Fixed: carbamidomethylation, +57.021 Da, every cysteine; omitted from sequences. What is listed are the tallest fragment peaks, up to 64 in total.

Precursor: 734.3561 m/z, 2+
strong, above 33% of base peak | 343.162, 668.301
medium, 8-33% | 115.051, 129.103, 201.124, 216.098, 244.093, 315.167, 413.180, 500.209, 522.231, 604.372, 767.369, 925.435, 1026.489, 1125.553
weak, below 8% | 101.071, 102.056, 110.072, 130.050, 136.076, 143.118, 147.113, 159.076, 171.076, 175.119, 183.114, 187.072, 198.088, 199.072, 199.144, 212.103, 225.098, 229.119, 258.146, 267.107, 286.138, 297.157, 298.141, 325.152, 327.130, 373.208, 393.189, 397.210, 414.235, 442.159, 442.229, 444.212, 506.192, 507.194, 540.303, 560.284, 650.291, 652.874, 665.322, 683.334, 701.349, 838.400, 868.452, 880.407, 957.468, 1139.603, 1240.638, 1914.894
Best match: GGEVVTSAVPASHEQ (0.99)
Mods: none
Chemical formula: C61H98N18O24
Theoretical neutral mass: 1466.7001 Da
Precursor mass error: -1.7 ppm
Share of listed intensity explained: 78%
Backbone bonds with an ion: 10 of 14
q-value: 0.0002
Protein match: Uncharacterized protein (Tb07.21H15.100, Q57XU2)
Taxon: Trypanosoma brucei
Peak identities: imm. Q = 101.07, imm. E = 102.06, imm. H = 110.07, b2+ = 115.05, y1-NH3+ = 130.05, int SA = 159.08, int VT-H2O = 183.11, int GE = 187.07, int VV = 199.14, int VT = 201.12, a3+ = 216.10, int SH = 225.10, int EV = 229.12, b3+ = 244.09, int SAV = 258.15, int HE = 267.11, int GEV = 286.14, a4+ = 315.17, b4-H2O+ = 325.15, b4+ = 343.16, int PASH = 393.19, y3+ = 413.18, a5+ = 414.24, b5+ = 442.23, y4+ = 500.21, int PASHE = 522.23, y6-H2O+ = 650.29, y6+ = 668.30, b8-H2O+ = 683.33, b8+ = 701.35, y7+ = 767.37, y8+ = 838.40, y9+ = 925.44, y10+ = 1026.49, y11+ = 1125.55

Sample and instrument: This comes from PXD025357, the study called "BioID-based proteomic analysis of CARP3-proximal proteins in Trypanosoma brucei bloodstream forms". Species sampled: Trypanosoma brucei. The sample: material: cells; time: bloodstream form. The sample was digested using trypsin. Spectrometer: Q Exactive. Peaks come from MaxQuant's processed lists, in which most multiply charged fragments are given as 1+.